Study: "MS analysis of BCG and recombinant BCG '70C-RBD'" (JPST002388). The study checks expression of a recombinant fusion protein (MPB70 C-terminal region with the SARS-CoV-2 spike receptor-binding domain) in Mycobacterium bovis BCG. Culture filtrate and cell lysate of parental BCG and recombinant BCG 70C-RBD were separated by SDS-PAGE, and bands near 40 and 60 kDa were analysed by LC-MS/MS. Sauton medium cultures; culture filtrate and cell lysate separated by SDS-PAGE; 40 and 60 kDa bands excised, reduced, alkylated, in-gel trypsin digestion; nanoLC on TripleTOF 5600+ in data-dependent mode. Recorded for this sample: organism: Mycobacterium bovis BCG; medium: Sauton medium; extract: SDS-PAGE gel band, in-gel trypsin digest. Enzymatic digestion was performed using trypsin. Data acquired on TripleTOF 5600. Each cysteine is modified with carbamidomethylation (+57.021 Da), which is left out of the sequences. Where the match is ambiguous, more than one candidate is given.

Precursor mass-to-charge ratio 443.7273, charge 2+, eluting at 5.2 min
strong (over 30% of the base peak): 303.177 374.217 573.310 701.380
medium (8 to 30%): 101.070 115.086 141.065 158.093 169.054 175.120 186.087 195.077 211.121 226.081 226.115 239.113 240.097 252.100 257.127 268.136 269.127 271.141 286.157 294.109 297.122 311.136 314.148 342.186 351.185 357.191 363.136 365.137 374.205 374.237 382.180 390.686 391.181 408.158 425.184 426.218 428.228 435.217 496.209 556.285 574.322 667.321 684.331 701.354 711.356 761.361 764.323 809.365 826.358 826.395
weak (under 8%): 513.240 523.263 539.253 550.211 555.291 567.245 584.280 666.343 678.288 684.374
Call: ANQQAAQR
Assignment confidence: 0.98
Calculated monoisotopic mass: 885.4417 Da
Error: -1.8 ppm
Cleavages seen: 5 of 7
Peak annotations: y_5 = 573.310; y_6 = 701.380; y_3 = 374.217; y_2 = 303.177; y_1 = 175.120; b_3-17 = 297.122; y_5-17 = 556.285; a_3 = 286.157; b_3 = 314.148; b_2 = 186.087; y_6-17 = 684.331; b_5-17 = 496.209; immonium Q = 101.070; a_2 = 158.093; parent-17^2 = 435.217; int(QAA) = 271.141; y_6^2 = 351.185; b_4-17 = 425.184; y_4-17 = 428.228; y_3-17 = 357.191; b_5 = 513.240; b_6-17 = 567.245; b_6 = 584.280